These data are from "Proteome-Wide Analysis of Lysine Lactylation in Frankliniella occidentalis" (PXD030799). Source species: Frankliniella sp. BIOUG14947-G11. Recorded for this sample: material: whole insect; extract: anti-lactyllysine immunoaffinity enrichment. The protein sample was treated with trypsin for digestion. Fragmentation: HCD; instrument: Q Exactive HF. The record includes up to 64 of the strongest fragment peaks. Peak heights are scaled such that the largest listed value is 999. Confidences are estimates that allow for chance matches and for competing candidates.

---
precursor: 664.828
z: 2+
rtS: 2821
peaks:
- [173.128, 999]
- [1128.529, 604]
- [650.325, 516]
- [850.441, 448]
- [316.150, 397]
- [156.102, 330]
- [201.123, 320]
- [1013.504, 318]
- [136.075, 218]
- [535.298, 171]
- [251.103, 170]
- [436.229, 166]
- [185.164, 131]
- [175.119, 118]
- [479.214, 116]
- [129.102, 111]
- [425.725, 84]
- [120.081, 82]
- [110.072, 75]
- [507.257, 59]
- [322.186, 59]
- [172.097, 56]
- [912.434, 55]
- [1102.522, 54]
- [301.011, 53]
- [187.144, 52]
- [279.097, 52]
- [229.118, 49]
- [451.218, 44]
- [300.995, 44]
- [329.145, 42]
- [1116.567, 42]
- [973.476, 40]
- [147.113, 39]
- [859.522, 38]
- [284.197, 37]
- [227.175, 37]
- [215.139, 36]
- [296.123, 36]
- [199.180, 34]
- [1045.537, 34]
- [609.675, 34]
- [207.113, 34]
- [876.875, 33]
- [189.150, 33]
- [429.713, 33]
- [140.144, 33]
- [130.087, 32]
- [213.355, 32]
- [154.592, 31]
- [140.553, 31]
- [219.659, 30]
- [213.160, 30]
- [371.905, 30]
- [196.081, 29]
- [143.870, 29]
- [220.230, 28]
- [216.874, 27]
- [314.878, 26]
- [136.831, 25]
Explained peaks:
120.081	immonium F
136.075	immonium Y
173.128	a2
175.119	y1
201.123	b2
229.118	internal LD
251.103	internal DY-CO
279.097	internal DY
316.150	b3
322.186	y2
329.145	internal DVN
425.725	y6++
436.229	y3
451.218	a4
479.214	b4
507.257	y7++
535.298	y4
650.325	y5
850.441	y6
1013.504	y7
1128.529	y8
Peptide: SLDYK[Lactyl]DVNFR
Match probability: 0.90
Formula: C59H89N15O20 | Monoisotopic mass: 1327.6408 Da | Matched intensity: 72% | Backbone bonds with an ion: 8 of 9 | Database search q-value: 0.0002 | Protein: Protein yellow (LOC113207251, A0A9C6XB07) | Location: 397-406